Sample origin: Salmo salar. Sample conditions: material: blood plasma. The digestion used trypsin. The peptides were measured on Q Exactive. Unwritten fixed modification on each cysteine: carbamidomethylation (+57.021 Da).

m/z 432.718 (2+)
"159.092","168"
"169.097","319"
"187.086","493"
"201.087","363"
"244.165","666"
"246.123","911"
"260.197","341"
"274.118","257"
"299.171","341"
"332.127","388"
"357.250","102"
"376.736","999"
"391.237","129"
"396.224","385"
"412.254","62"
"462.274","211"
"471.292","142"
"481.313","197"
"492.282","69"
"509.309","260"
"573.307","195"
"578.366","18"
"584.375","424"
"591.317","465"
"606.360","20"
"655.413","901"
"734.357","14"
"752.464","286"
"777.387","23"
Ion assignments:
260.197 → y2 +LK
391.237 → y3 +M
462.274 → y4 +A
591.317 → y5 +E
274.118 → b2 +SW
573.307 → y5-H2O
246.123 → a2
332.127 → int EAM
159.092 → Imm-W
First choice: SWEAMLK 0.99
PTMs: none
Elemental formula: C39H61N9O11S
Residues the ladder does not order: S1-W2, L6-K7
Probably co-isolated: LPAINLPK (2+), giving y2 244.165, y3 357.250, y4 471.292, b5 509.309, y5 584.375, y6 655.413, y7 752.464